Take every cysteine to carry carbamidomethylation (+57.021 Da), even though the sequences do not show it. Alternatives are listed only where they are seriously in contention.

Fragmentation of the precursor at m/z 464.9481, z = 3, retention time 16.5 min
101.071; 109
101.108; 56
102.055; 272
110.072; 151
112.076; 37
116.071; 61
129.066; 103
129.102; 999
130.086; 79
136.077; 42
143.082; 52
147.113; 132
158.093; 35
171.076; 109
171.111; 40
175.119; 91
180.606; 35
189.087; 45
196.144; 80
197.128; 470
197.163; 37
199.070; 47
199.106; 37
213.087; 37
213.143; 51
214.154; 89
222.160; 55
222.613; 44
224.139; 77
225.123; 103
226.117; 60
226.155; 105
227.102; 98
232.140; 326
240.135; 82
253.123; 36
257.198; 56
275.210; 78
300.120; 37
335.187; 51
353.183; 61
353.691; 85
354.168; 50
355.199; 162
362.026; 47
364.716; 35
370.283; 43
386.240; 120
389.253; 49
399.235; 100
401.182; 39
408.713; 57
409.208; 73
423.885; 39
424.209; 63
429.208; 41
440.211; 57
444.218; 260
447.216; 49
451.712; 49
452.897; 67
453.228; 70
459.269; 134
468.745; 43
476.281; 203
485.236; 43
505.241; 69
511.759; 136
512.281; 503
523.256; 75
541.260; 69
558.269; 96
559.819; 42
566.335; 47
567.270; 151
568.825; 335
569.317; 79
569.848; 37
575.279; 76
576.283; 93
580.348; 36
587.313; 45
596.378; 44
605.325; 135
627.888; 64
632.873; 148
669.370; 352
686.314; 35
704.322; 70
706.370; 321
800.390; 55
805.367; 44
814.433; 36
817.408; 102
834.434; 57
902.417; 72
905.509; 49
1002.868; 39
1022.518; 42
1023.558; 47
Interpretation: KKLPEKPKPN(deam)GR (confidence 98%)
Mass error: -1.7 ppm; Matched intensity: 41%; Backbone bonds with an ion: 8 of 11; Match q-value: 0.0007; Observed mass: 1391.822 Da; Order taken from the database: P4-E5, P7-K8, P9-N10
Peak assignments:
129.102	b2++
512.281	y9++
669.370	y6+
568.825	y10++
232.140	y2+
102.055	Imm-E
444.218	y4+
355.199	int(PEK)
632.873	y11++
459.269	parent-NH3+++
399.235	y7++
175.119	y1+
257.198	b2+
101.108	a1+
335.187	y6++
1023.558	y9+
222.613	y4++
596.378	b5+
370.283	b3+
559.819	y10-H2O++
580.348	int(PEKPK)
158.093	y1-NH3+

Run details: The sample was sourced from Mus musculus. Experimental condition: genotype: wild type; material: intestine; extract: integral membrane fraction (carbonate-extracted); time: adult. Cleavage enzyme: trypsin.